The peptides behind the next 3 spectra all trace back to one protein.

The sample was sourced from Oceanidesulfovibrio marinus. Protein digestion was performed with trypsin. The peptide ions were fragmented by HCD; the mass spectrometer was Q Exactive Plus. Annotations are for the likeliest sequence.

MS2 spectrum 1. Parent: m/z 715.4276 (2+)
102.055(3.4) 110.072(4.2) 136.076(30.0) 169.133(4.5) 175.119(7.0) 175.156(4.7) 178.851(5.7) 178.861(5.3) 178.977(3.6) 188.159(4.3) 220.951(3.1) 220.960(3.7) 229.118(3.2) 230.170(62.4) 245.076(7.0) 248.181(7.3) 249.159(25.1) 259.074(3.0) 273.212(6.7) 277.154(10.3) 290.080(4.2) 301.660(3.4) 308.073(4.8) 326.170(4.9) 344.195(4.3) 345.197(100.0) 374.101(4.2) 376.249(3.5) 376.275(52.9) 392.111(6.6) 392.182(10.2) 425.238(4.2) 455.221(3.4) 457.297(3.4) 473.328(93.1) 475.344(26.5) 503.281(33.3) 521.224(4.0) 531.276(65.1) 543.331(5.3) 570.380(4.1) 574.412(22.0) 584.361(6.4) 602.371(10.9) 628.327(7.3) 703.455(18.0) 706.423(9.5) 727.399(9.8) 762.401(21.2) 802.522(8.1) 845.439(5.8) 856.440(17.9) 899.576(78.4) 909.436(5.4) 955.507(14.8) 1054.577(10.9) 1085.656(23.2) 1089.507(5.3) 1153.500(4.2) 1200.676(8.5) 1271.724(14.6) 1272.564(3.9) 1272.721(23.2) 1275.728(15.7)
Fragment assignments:
376.275  y(1) +K[TMT6plex]
475.344  y(2) +V
574.412  y(3) +V
703.455  y(4) +E
802.522  y(5) +V
899.576  y(6) +P
1085.656  y(7) +W
543.331  y(7)++
345.197  b(1) +[TMT6plex]-D
531.276  b(2) +W
628.327  b(3) +P
727.399  b(4) +V
856.440  b(5) +E
955.507  b(6) +V
1054.577  b(7) +V
503.281  a(2)
706.423  parent-H2O++
229.118  int(VE)
326.170  int(PVE)
425.238  int(PVEV)
102.055  imm. E
230.170  intact tag
Rank 1: [TMT6plex]-DWPVEVVK[TMT6plex] (confidence 0.99)

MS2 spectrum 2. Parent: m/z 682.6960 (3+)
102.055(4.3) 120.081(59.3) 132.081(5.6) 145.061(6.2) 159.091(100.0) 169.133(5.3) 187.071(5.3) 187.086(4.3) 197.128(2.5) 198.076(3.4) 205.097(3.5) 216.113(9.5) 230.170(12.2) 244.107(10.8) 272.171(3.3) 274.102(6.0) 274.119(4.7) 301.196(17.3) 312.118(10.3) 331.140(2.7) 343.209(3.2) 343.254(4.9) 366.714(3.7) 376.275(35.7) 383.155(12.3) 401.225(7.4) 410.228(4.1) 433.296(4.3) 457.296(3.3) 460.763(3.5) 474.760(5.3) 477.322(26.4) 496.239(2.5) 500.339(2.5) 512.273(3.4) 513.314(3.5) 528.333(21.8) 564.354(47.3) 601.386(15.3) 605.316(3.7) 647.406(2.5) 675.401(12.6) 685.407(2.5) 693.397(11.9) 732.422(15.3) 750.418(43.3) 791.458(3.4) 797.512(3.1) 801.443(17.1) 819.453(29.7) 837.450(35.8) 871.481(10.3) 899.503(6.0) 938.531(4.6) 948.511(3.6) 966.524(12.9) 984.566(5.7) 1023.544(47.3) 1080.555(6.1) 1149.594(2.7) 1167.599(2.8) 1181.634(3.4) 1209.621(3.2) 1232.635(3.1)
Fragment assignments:
376.275  y(1) +K[TMT6plex]
477.322  y(2) +T
564.354  y(3) +S
693.397  y(4) +E
750.418  y(5) +G
837.450  y(6) +S
512.273  y(7)++ +W
1080.555  y(8) +G
343.254  b(1) +[TMT6plex]-I
457.296  b(3) +GG
528.333  b(4) +A
675.401  b(5) +F
732.422  b(6) +G
819.453  b(7) +S
966.524  b(8) +F
1023.544  b(9) +G
1209.621  b(10) +W
801.443  b(7)-H2O
948.511  b(8)-H2O
500.339  a(4)
647.406  a(5)
791.458  a(7)
938.531  a(8)
1181.634  a(10)
145.061  int(GS)
187.071  int(GE)
205.097  int(FG)
216.113  int(GW-CO)
244.107  int(GW)
274.102  int(SGE)
274.119  int(WS)
331.140  int(GWS)
102.055  imm. E
120.081  imm. F
159.091  imm. W
230.170  intact tag
Rank 1: [TMT6plex]-IGGAFGSFGWSGESTK[TMT6plex] (confidence 0.99)

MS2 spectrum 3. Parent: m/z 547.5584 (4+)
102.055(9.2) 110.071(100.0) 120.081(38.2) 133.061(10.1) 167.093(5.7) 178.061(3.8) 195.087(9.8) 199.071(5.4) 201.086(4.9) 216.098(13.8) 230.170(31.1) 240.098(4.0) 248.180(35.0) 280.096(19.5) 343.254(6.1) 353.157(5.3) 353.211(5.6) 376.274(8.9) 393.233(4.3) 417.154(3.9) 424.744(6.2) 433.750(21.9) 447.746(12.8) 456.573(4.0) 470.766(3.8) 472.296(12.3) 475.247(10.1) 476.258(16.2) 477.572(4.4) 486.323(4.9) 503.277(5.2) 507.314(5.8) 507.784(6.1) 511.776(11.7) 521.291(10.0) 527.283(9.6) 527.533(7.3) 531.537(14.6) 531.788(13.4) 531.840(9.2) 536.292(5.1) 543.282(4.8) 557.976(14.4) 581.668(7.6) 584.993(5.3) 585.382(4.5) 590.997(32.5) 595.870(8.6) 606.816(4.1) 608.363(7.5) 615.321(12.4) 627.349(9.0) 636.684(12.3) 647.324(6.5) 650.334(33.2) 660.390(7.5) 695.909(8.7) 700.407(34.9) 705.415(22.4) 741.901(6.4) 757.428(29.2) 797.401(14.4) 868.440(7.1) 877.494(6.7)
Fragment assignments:
376.274  y(1) +K[TMT6plex]
507.314  y(2) +M
608.363  y(3) +T
705.415  y(4) +P
353.211  y(4)++
531.840  y(5)++ +K[TMT6plex]
595.870  y(6)++ +Q
660.390  y(7)++ +E
695.909  y(8)++ +A
393.233  b(1) +[TMT6plex]-Y
521.291  b(2) +Q
650.334  b(3) +E
797.401  b(4) +F
868.440  b(5) +A
741.901  b(8)++ +EQK[TMT6plex]
503.277  b(2)-H2O
102.055  imm. E
120.081  imm. F
230.170  intact tag
Rank 1: [TMT6plex]-YQEFAEQK[TMT6plex]PTMK[TMT6plex] (confidence 0.99)

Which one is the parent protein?
FprA family A-type flavoprotein (DQK91_13865, A0A6P1ZEH7).

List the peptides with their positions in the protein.
DWPVEVVK (120-127), YQEFAEQKPTMK (244-255), IGGAFGSFGWSGESTK (339-354).

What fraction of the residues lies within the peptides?
They cover 9% of the protein, 36 of its 403 residues.